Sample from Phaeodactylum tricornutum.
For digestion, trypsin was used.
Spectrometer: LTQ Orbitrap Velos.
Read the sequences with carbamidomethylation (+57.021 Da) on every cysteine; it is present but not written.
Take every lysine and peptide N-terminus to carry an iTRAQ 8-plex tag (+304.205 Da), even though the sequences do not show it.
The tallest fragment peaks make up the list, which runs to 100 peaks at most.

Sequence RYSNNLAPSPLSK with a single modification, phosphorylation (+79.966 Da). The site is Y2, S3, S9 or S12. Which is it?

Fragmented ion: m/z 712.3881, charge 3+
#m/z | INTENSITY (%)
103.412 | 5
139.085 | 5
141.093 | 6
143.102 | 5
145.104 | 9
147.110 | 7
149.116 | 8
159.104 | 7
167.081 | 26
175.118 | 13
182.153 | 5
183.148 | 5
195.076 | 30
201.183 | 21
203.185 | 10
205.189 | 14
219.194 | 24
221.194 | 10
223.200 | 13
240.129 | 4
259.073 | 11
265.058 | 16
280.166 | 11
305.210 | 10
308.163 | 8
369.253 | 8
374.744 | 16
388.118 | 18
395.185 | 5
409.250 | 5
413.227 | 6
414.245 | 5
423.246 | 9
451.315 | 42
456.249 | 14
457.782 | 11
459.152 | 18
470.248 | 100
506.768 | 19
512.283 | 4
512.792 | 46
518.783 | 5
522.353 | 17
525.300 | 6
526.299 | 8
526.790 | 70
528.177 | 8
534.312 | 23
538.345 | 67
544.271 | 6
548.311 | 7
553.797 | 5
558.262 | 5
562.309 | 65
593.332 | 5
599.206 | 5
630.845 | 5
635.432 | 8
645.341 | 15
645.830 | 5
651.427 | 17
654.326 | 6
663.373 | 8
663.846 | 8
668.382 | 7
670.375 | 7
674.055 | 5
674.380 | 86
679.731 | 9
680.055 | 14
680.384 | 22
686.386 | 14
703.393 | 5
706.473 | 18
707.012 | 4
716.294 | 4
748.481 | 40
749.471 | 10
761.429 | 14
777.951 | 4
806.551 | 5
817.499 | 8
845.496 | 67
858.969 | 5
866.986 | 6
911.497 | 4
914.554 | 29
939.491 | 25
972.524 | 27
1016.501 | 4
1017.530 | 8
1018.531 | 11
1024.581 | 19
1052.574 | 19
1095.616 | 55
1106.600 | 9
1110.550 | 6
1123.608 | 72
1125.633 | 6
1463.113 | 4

The ion evidence from y2+ at 538.345, y3+ at 651.427 and y4+ at 748.481 matches a modified S9 and not a modification on S12. b5++ at 470.248, b6++ at 526.790 and b7+ at 1123.608 can be matched with the modification on S9, but not with it on S3. ion(s): b5++ at 470.248, b6++ at 526.790 and b7+ at 1123.608 | fits: S9 | does not fit: Y2. Modification site S9, peptide RYSNNLAPS(+79.97)PLSK.

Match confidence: 99%
Ion assignments:
451.32  y1+
538.35  y2+
651.43  y3+
748.48  y4+
374.74  y4++
506.77  y6++
413.23  b4++
939.49  b5+
470.25  b5++
1052.57  b6+
526.79  b6++
1123.61  b7+
562.31  b7++
817.50  y5-H3PO4+
914.55  y6-H3PO4+
457.78  y6-H3PO4++
553.80  b7-NH3++
645.34  b9-H3PO4++
911.50  a5+
1024.58  a6+
1095.62  a7+
305.21  intact tag